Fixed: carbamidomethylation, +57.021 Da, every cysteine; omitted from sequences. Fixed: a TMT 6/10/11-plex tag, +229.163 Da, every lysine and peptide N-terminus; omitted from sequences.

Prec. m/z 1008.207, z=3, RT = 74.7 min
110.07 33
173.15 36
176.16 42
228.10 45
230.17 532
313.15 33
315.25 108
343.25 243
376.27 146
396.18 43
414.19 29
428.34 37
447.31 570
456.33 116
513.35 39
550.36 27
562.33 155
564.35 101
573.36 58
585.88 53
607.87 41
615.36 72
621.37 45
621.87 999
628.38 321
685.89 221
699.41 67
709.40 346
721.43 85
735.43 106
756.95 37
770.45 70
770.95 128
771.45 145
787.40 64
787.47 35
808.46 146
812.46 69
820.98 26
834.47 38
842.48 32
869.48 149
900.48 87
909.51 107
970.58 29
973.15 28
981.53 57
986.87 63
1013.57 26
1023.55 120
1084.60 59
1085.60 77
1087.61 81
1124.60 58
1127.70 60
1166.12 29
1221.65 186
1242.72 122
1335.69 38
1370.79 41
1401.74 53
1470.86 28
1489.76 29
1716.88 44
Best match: LIGDAAKN[+0.9840]QVAM[+15.9949]NPTNTVFDAK (0.99)
PTMs: deamidation on N8 and oxidation on M12 | Elemental formula: C124[13C]12H223N30[15N]3O41S | Calculated mass: 3021.6414 Da | Matched intensity: 79% | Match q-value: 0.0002 | Taxon: Mus musculus | Neutral mass: 3021.599 Da | Order not fixed by the main ion series: none
What each peak is: tag ion (230.17) | internal-NPT (313.15) | a(1) (315.25) | b(1) (343.25) | y(1) (376.27) | internal-N[+0.9840]QVA (414.19) | a(2) (428.34) | y(2) (447.31) | b(2) (456.33) | b(3) (513.35) | y(3) (562.33) | b(7)(2+) (564.35) | internal-DAAK (615.36) | b(8)(2+) (621.87) | b(4) (628.38) | b(9)(2+) (685.89) | b(5) (699.41) | y(4) (709.40) | b(10)(2+) (735.43) | b(6) (770.45) | b(11)(2+) (770.95) | b(11)(2+) isotope (771.45) | y(5) (808.46) | y(6) (909.51) | precursor-CH4SO(3+) (986.87) | y(7) (1023.55) | y(8) (1124.60) | b(7) (1127.70) | y(9) (1221.65) | b(8) (1242.72) | y(10) (1335.69) | b(9) (1370.79) | y(12)-CH4SO (1489.76) | y(14)-CH4SO (1716.88)

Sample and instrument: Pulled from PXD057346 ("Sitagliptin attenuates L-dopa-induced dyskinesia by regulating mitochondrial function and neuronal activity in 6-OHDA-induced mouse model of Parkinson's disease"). The biological source of the sample is Mus musculus. Sample details: run type: fraction series; material: striatum; mixed conditions: vehicle + L-dopa and sitagliptin + L-dopa; fraction: fraction 09. Digestion enzyme: trypsin. Fragmentation was carried out by HCD, with Orbitrap Exploris 240 as the instrument.